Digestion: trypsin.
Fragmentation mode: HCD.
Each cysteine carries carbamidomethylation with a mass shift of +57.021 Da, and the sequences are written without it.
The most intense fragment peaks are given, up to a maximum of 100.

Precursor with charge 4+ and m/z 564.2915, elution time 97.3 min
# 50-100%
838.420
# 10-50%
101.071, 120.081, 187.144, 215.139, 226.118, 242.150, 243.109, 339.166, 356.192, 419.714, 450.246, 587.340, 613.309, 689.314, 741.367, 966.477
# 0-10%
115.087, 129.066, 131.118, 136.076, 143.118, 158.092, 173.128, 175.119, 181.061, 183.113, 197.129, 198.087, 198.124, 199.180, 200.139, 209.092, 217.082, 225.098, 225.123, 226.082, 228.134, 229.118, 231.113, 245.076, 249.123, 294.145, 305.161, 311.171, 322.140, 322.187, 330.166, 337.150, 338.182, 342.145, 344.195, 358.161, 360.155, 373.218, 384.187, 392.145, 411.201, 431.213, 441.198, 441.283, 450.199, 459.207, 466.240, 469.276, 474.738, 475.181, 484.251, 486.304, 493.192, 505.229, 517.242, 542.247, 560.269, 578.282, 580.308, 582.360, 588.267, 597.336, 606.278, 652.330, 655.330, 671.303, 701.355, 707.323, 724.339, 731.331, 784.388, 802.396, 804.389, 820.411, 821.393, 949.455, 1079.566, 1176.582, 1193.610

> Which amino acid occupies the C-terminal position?
Arginine [R].

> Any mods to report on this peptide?
No modifications to list.

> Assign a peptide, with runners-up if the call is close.
TLDEFTIIQNLQPQYQFR
Confidence: 99%
Next best: none found

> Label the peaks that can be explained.
| m/z | ion |
|---|---|
| 101.071 | immonium Q |
| 120.081 | immonium F |
| 136.076 | immonium Y |
| 158.092 | y(1)-NH3 |
| 175.119 | y(1) |
| 187.144 | a(2) |
| 197.129 | b(2)-H2O |
| 198.124 | int(QP-CO) |
| 200.139 | int(NL-CO) |
| 215.139 | b(2) |
| 217.082 | int(DE-CO) |
| 226.118 | int(QP) |
| 228.134 | int(NL) |
| 229.118 | int(LD) |
| 231.113 | int(FT-H2O) |
| 242.150 | int(IQ) |
| 243.109 | int(QN) |
| 245.076 | int(DE) |
| 249.123 | int(FT) |
| 305.161 | y(2)-NH3 |
| 322.187 | y(2) |
| 330.166 | b(3) |
| 356.192 | int(IQN) |
| 358.161 | int(LDE) |
| 392.145 | int(DEF) |
| 411.201 | y(6)-NH3²⁺ |
| 419.714 | y(6)²⁺ |
| 431.213 | a(4) |
| 441.198 | b(4)-H2O |
| 450.246 | y(3) |
| 459.207 | b(4) |
| 469.276 | int(IIQN) |
| 484.251 | int(QNLQ) |
| 493.192 | int(DEFT) |
| 505.229 | int(LDEF) |
| 517.242 | int(QPQY) |
| 578.282 | a(5) |
| 588.267 | b(5)-H2O |
| 606.278 | b(5) |
| 613.309 | y(4) |
| 689.314 | b(6)-H2O |
| 707.323 | b(6) |
| 724.339 | y(5)-NH3 |
| 741.367 | y(5) |
| 802.396 | b(7)-H2O |
| 820.411 | b(7) |
| 821.393 | y(6)-NH3 |
| 838.420 | y(6) |
| 949.455 | y(7)-NH3 |
| 966.477 | y(7) |
| 1079.566 | y(8) |
| 1176.582 | y(9)-NH3 |
| 1193.610 | y(9) |

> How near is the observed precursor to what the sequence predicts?
Calc. m/z 564.2930, error -2.7 ppm.

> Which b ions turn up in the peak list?
b2, b3, b4, b5, b6 and b7.

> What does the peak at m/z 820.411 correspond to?
You are looking at b(7) at m/z 820.411, which corresponds to the first 7 residues (TLDEFTI), charge 1+.